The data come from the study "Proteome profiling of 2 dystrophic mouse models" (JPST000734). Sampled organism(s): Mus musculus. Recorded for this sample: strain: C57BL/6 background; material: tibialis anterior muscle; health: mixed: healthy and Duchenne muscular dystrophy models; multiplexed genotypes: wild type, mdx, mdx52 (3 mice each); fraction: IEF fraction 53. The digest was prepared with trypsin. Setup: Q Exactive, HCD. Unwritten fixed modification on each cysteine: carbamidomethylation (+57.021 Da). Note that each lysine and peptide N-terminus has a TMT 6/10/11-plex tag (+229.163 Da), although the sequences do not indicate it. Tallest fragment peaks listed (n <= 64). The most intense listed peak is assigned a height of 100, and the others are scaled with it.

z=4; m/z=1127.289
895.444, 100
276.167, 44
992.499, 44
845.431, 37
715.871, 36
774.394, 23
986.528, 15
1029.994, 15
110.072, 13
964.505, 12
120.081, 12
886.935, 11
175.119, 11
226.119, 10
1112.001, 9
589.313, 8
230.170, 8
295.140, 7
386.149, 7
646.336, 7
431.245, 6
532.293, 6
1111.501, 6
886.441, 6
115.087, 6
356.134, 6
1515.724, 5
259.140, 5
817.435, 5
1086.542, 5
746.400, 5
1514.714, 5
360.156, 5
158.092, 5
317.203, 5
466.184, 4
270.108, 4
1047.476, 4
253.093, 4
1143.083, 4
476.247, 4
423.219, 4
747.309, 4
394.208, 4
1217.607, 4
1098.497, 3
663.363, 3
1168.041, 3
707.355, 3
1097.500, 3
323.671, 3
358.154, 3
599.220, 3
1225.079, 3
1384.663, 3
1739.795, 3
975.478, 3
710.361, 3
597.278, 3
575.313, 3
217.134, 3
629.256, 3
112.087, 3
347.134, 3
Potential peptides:
1) SNTGGQAFPQCVFDHW[Dioxidation]QILPGDPFDNSSRPSQVVAETR | 85%
Modified residues: dioxidation on W16 | Elemental formula: C193[13C]4H294N55[15N]O64S | Monoisotopic mass: 4505.1298 Da | Matched intensity: 90% | Backbone bonds with an ion: 22 of 37 | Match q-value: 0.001 | Organism: Mus musculus | Observed mass: 4505.127 Da | Order taken from the database: P9-Q10, C11-V12, F13-D14, H15-W16, P20-D22, P23-D25, N26-R29, P30-V33, A35-E36
What each peak is: 110.072 -> immonium H, 112.087 -> immonium R-NH3, 120.081 -> immonium F, 158.092 -> y1-NH3, 175.119 -> y1, 226.119 -> int PQ, 230.170 -> whole tag, 253.093 -> int DH, 259.140 -> y2-NH3, 270.108 -> int PGD, 276.167 -> y2, 317.203 -> b1, 347.134 -> int W[Dioxidation]Q, 356.134 -> int HW[Dioxidation], 360.156 -> int DPF, 386.149 -> int PQC, 431.245 -> b2, 476.247 -> y4, 532.293 -> b3, 575.313 -> y5, 589.313 -> b4, 597.278 -> int HW[Dioxidation]QI, 599.220 -> int DHW[Dioxidation]Q, 629.256 -> int PGDPFD, 646.336 -> b5, 707.355 -> y13-NH3 2+, 715.871 -> y13 2+, 746.400 -> a6, 747.309 -> int PQCVFD, 774.394 -> b6, 817.435 -> a7, 845.431 -> b7, 886.441 -> y16-H2O 2+, 886.935 -> y16-NH3 2+, 895.444 -> y16 2+, 964.505 -> a8, 975.478 -> b8-NH3, 986.528 -> y9, 992.499 -> b8, 1029.994 -> y19 2+, 1047.476 -> b16 2+, 1086.542 -> y20 2+, 1111.501 -> b17 2+, 1112.001 -> b17 2+ M+1, 1143.083 -> y21 2+, 1168.041 -> b18 2+, 1217.607 -> b10, 1384.663 -> y24 2+, 1515.724 -> y26 2+